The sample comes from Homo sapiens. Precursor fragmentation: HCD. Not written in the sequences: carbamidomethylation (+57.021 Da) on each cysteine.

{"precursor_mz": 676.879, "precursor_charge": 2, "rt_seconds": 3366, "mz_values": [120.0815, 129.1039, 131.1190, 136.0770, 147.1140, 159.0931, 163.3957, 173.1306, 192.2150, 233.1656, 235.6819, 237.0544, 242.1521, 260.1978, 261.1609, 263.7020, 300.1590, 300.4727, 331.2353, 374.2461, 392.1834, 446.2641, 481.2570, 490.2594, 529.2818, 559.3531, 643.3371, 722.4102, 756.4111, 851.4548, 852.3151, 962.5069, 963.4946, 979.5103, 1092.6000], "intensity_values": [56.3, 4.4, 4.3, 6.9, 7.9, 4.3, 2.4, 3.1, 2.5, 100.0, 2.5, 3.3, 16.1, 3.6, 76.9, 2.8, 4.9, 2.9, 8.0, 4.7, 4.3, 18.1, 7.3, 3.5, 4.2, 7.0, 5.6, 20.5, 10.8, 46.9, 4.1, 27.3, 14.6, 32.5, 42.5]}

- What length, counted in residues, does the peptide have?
  Peptide length = 11 residues.

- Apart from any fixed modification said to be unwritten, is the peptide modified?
  No, there is none to report.

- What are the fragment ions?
  147.1140 y1; 260.1978 y2; 331.2353 y3; 446.2641 y4; 559.3531 y5; 722.4102 y6; 851.4548 y7; 979.5103 y8; 490.2594 y8^2; 1092.6000 y9; 261.1609 b2; 374.2461 b3; 129.1039 y1-18; 481.2570 y8-18^2; 233.1656 a2; 242.1521 internal LQ; 300.1590 internal LDA; 392.1834 internal YLD; 120.0815 imm(F); 136.0770 imm(Y)

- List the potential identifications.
  LFLQEYLDAIK
Conf.: firm, 99%

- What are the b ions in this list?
  b2 and b3.

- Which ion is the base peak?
  The m/z 233.1656 peak is a2, meaning the first 2 residues (LF), charge 1+, minus CO.

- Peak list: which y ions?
  y1, y2, y3, y4, y5, y6, y7, y8 and y9.